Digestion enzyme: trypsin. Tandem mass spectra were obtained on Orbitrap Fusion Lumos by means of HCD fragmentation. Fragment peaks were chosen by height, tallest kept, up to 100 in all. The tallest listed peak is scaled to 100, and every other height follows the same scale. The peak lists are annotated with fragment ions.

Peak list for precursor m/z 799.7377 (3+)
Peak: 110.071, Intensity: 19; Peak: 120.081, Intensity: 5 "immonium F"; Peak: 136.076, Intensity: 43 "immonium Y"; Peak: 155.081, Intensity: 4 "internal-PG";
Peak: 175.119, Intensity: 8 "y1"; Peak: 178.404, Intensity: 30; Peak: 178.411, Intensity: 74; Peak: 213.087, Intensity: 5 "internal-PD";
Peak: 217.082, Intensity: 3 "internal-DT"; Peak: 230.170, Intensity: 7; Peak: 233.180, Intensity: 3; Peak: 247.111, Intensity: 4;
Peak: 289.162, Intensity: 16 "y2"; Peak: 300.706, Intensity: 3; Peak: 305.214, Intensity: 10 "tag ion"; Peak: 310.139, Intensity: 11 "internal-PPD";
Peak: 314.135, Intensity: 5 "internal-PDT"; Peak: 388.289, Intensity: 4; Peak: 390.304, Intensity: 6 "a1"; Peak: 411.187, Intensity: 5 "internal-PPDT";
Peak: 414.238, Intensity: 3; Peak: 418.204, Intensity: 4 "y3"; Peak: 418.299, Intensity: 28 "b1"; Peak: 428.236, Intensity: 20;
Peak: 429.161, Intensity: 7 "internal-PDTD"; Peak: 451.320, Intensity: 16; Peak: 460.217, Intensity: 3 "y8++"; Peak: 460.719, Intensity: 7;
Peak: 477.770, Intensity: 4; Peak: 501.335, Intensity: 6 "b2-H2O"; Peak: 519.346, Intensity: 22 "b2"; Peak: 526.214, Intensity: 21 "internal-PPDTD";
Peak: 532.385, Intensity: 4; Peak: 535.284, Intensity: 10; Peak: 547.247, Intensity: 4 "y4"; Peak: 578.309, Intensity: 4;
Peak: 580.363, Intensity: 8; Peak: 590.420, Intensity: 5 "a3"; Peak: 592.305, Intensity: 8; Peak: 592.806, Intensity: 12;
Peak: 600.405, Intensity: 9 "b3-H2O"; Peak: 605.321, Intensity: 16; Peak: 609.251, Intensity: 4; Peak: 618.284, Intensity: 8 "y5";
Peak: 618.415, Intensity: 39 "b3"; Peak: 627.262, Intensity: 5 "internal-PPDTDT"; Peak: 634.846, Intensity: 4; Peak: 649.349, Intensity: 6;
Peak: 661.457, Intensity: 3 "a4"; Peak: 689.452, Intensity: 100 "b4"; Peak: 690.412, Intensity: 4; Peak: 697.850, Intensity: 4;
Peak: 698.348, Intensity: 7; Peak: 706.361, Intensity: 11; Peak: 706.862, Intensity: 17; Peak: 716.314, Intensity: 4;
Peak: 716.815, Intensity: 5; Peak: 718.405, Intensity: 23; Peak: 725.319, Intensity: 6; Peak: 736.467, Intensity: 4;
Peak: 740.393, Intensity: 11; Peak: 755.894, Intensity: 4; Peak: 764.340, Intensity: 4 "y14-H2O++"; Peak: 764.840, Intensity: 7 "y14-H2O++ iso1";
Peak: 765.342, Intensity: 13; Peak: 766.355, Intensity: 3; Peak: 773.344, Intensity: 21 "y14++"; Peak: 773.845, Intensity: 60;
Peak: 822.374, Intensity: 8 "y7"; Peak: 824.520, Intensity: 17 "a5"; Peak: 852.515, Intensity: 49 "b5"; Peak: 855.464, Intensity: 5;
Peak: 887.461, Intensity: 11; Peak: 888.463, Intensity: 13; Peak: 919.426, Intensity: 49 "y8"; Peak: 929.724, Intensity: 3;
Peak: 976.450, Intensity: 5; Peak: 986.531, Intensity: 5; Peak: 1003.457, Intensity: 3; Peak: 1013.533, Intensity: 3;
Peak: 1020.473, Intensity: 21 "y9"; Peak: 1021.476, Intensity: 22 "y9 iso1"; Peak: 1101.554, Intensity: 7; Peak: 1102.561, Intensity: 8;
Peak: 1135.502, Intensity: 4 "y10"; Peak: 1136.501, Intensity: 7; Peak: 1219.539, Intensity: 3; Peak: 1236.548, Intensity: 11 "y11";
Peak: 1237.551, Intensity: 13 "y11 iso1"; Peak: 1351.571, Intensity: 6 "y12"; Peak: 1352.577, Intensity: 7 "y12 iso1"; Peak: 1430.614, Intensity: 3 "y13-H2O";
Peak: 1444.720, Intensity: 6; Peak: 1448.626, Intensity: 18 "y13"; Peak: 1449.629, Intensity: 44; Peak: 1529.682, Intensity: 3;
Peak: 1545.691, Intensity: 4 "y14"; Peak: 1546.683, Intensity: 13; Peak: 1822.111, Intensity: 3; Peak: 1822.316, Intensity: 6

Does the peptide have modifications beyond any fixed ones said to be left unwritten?
Reportable modification: yes; a TMTpro tag on the N-terminus.

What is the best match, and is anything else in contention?
1. (+304.21)-ITVAYPPDTDTPGFAEENR (99%)

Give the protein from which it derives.
3-ketodihydrosphingosine reductase (KDSR, Q06136), residues 211 to 229.

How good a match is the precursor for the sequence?
The theoretical value, m/z 799.7346, yields a relative error of +3.8 ppm.

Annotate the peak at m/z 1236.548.
Ion y11 is the peak at m/z 1236.548: the last 11 residues (TDTPGFAEENR), charge 1+.

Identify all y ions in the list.
y1, y2, y3, y4, y5, y7, y8, y9, y10, y11, y12, y13 and y14.